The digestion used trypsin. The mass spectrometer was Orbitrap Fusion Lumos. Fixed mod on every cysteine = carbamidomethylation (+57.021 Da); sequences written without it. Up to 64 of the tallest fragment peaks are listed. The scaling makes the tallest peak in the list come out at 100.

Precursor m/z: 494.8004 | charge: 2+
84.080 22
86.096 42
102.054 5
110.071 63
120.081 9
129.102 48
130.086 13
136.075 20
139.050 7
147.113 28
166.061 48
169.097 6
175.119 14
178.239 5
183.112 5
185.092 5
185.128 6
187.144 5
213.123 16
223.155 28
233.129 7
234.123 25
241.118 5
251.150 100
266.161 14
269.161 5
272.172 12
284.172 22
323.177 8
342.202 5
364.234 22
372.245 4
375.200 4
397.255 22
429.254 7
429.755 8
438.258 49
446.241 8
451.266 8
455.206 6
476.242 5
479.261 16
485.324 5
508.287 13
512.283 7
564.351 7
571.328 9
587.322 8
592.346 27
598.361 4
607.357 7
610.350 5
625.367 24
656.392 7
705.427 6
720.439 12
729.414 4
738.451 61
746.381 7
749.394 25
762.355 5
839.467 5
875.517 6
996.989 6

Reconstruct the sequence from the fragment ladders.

The precursor's neutral mass is 987.586 Da, given m/z 494.8004 and charge 2+.

y series (read from the C-terminus; start 19.018, water plus a proton):
y1 147.113: +128.095 = K
y2 284.172: +137.059 = H
y3 397.255: +113.083 = L/I
y4 512.283: +115.028 = D
y5 625.367: +113.084 = L/I
y6 738.451: +113.084 = L/I
y7 875.517: +137.066 = H
Delta (MH+ - last y): 113.08 = L/I

From a start of one proton (1.007), the b ions read from the N-terminal end:
b2 251.150: +250.143 = perhaps H + L/I (order unknown)
b3 364.234: +113.084 = L/I
b5 592.346: +228.112 = perhaps D + L/I, or E + V, or M + P (order unknown)
b6 705.427: +113.081 = L/I
Last b ion to MH+ minus water: 265.16 = perhaps H + K (order unknown)

Calculated mass 987.587 Da; matched peptide IHIIDLHK. Note that the steps do not separate L from I.

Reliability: 99%
What each peak is: immonium K-NH3 at 84.08; immonium L/I at 86.10; immonium H at 110.07; y1-H2O at 129.10; y1-NH3 at 130.09; y1 at 147.11; a2 at 223.16; b2 at 251.15; y2-H2O at 266.16; y2 at 284.17; internal IID at 342.20; b3 at 364.23; y3 at 397.26; y7-H2O²⁺ at 429.25; y7²⁺ at 438.26; internal HIID at 479.26; y4 at 512.28; a5 at 564.35; b5 at 592.35; y5-H2O at 607.36; y5 at 625.37; b6 at 705.43; y6-H2O at 720.44; y6 at 738.45; y7 at 875.52